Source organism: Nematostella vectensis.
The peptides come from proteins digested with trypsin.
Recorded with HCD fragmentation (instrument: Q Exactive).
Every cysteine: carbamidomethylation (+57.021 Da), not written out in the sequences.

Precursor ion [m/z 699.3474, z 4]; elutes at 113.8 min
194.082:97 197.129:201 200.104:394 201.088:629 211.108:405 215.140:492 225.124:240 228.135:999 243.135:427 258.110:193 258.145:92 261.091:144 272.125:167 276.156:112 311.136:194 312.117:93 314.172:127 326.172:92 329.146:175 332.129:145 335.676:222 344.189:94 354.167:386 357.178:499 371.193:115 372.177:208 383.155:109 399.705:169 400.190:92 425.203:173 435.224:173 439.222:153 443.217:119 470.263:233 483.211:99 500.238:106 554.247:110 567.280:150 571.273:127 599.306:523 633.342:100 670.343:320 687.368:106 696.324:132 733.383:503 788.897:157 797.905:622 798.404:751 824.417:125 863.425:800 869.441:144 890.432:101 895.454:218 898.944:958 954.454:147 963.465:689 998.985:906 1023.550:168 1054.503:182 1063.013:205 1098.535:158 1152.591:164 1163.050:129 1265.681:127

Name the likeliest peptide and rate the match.
VQELEAQAEAMEAELEKAKEQYEK
Confidence: 99%

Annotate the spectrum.
276.16  y2
439.22  y3
567.28  y4
696.32  y5
824.42  y6
895.45  y7
1023.55  y8
1152.59  y9
1265.68  y10
633.34  y10++
733.38  y12++
797.91  y13++
863.43  y14++
898.94  y15++
963.47  y16++
998.99  y17++
1063.01  y18++
1098.54  y19++
1163.05  y20++
228.14  b2
357.18  b3
470.26  b4
599.31  b5
670.34  b6
798.40  b7
869.44  b8
258.15  y2-H2O
788.90  y13-H2O++
890.43  y15-NH3++
954.45  y16-H2O++
1054.50  y18-NH3++
211.11  b2-NH3
200.10  int. AQ
201.09  int. EA
215.14  int. EL-CO
225.12  int. EL-H2O
243.14  int. EL
258.11  int. QE
261.09  int. ME
272.13  int. AEA
311.14  int. EAQ-H2O
314.17  int. LEA
329.15  int. EAQ
332.13  int. EAM
354.17  int. ELE-H2O
371.19  int. QEL
372.18  int. ELE
443.22  int. ELEA
500.24  int. QELE

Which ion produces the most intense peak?
You are looking at b2 at m/z 228.135, which corresponds to the first 2 residues (VQ), charge 1+.

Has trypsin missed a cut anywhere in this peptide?
Yes, 2: after K17 and K19.

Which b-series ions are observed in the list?
b2, b3, b4, b5, b6, b7 and b8.

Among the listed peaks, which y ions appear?
y2, y3, y4, y5, y6, y7, y8, y9, y10, y12, y13, y14, y15, y16, y17, y18, y19 and y20.